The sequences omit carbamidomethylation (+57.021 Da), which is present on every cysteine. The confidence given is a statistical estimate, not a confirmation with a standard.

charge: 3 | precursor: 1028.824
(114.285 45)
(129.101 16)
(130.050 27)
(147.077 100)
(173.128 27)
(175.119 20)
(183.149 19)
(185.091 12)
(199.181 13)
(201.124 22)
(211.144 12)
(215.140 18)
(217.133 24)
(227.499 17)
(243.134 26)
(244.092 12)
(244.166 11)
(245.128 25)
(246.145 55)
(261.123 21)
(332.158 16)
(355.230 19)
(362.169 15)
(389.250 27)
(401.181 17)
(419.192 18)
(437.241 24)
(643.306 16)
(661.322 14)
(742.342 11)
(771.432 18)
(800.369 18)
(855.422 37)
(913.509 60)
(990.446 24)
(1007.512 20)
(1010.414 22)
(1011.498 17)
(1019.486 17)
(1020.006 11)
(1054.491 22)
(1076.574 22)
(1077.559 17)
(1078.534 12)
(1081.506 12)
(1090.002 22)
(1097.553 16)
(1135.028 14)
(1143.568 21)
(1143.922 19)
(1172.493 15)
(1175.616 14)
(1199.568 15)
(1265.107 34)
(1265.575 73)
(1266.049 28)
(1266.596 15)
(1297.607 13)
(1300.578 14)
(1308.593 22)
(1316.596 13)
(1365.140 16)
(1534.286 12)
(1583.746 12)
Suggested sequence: IEPFSSPPELPDVMKPQDSGSSANEQAVQ, 90%
PTMs: none | Theoretical neutral mass: 3083.4394 Da | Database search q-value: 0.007 | Precursor neutral mass: 3083.450 Da
Explained peaks:
- 147.077: y1
- 246.145: y2
- 990.446: y10
- 243.134: b2
- 661.322: b6
- 855.422: b8
- 1097.553: b10
- 130.050: y1-17
- 742.342: y7-17
- 643.306: b6-18
- 215.140: a2
- 419.192: internal-PFSS
- 437.241: internal-PPEL

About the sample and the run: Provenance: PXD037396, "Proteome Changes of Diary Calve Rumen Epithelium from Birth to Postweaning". Species sampled: Bos taurus. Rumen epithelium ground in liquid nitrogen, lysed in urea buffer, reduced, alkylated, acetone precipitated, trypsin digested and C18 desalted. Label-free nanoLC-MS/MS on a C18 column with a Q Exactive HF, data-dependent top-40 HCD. Sample details: strain: Holstein; material: rumen epithelium. Proteins were cut into peptides with trypsin. Run on Q Exactive HF, fragmented with HCD.